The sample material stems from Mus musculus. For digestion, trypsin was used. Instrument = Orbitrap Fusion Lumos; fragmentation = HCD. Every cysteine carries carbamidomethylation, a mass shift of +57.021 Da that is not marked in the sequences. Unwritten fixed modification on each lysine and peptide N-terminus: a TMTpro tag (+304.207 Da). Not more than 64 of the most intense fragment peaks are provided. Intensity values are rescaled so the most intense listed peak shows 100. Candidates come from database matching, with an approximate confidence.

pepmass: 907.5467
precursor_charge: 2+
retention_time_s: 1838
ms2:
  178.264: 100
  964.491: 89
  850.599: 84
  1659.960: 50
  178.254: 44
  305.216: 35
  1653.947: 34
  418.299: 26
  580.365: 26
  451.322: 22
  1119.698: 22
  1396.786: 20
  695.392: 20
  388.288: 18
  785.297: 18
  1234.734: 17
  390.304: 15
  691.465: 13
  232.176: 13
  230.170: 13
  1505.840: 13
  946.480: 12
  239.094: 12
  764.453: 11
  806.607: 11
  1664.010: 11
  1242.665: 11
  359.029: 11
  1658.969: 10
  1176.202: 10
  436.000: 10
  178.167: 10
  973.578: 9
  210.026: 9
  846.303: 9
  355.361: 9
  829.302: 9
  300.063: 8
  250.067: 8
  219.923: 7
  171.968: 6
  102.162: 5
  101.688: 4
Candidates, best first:
1. IKPGDDEK, 0.99
Calculated monoisotopic mass: 1813.0767 Da
Precursor mass error: +1.2 ppm
Share of listed intensity explained: 43%
Bonds covered: 5 of 7
Protein: Titin (Ttn, A2ASS6)
Precursor neutral mass: 1813.079 Da
Order taken from the database: P3-D5
Annotation:
m/z 305.216: intact tag
m/z 390.304: a1
m/z 418.299: b1
m/z 451.322: y1
m/z 580.365: y2
m/z 695.392: y3
m/z 850.599: b2
m/z 946.480: y6-H2O
m/z 964.491: y6
m/z 1119.698: b5
m/z 1234.734: b6
m/z 1396.786: y7